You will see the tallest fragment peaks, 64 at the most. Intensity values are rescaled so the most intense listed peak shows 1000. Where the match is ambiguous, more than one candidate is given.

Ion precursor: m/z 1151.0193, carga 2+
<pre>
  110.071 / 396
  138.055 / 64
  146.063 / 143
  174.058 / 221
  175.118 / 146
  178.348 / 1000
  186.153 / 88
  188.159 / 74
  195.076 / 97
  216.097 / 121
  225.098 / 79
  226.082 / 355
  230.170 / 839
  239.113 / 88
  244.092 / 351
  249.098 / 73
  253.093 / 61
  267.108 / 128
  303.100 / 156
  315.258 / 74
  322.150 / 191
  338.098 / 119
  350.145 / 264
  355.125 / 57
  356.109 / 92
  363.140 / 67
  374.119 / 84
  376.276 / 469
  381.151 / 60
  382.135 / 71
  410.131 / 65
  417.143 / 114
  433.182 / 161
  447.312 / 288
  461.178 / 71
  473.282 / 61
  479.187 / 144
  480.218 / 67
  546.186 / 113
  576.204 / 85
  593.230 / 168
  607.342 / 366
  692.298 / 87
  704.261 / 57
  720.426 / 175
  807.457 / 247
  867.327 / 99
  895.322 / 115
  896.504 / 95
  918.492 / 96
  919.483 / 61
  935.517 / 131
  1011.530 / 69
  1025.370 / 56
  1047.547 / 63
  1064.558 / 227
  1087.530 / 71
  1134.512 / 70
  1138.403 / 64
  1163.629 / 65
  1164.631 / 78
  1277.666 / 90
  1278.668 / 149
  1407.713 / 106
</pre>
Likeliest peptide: [Acetyl]-MENEPDHENVEQSLC[Carbamidomethyl]AK[TMT6plex]
Estimated confidence: 99%
Modified residues: acetylation on the N-terminus, carbamidomethylation on C15 and a TMT 6/10/11-plex tag on K17
Formula: C91[13C]4H150N25[15N]O36S2
Calculated mass: 2300.0252 Da
Precursor mass error: -0.5 ppm
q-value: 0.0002
Protein match: Vacuolar protein sorting-associated protein 8 homolog (VPS8, Q8N3P4)
Residues: 1-17
Species: Homo sapiens
Measured neutral mass: 2300.024 Da
Residues the ladder does not order: P5-H7
Fragment annotation: 110.071 = immonium H | 146.063 = a1 | 174.058 = b1 | 230.170 = whole tag | 303.100 = b2 | 350.145 = int PDH | 363.140 = int HEN-18 | 376.276 = y1 | 381.151 = int HEN | 382.135 = int DHE | 417.143 = b3 | 447.312 = y2 | 479.187 = int EPDH | 480.218 = int HENV | 546.186 = b4 | 593.230 = int PDHEN | 607.342 = y3 | 692.298 = int PDHENV | 720.426 = y4 | 807.457 = y5 | 867.327 = a7 | 895.322 = b7 | 918.492 = y6-17 | 935.517 = y6 | 1064.558 = y7 | 1138.403 = b9 | 1163.629 = y8 | 1164.631 = y8 iso1 | 1277.666 = y9

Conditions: The study's record names Homo sapiens and Mus musculus. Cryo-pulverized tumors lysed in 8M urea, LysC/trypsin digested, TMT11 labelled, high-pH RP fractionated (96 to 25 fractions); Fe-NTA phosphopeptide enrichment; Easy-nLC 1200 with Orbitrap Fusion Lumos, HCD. Experimental condition: material: patient-derived xenograft tumor; clinical group: ER-positive breast cancer; fraction: 04. The sample was digested using trypsin. The spectra were recorded with HCD fragmentation.